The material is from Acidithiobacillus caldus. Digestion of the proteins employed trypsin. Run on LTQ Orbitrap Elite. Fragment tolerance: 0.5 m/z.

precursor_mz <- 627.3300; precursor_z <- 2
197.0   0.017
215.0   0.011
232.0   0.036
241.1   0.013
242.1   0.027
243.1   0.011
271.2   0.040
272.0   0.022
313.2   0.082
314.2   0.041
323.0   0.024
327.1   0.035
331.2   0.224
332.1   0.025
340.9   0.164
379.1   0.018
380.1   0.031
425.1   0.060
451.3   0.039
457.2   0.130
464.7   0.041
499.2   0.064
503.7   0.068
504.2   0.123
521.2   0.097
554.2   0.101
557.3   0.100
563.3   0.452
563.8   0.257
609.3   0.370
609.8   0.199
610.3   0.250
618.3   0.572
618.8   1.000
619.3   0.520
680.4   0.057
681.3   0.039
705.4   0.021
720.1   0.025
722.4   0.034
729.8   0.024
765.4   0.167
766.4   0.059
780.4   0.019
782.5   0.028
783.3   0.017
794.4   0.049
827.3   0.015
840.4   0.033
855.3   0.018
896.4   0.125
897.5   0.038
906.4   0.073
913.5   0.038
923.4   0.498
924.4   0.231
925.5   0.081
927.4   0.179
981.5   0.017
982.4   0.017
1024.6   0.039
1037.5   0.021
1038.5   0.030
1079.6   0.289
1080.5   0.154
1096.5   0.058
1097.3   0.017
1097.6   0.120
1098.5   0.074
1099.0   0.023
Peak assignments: {"y2": 331.2, "y6": 782.5, "y7": 913.5, "y7++": 457.2, "y8++": 521.2, "b5": 609.3, "b6": 680.4, "b7": 794.4, "b8": 923.4, "b9": 1079.6, "y4-NH3": 557.3, "y6-NH3": 765.4, "y7-NH3": 896.4, "b8-NH3": 906.4, "a3 or y2-H2O": 313.2, "precursor-H2O++": 618.3, "y6 13C": 783.3, "y7-NH3 13C": 897.5, "b8 13C": 924.4, "b9 13C": 1080.5}
Possible sequences: {"VLQMHANERR": "near certain, 99%"}
Error: -0.3 ppm; Share of listed intensity explained: 42%; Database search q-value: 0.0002; From protein: Elongation factor G (fusA, A0A1E7YXP9); Organism: Acidithiobacillus caldus; Measured neutral mass: 1252.645 Da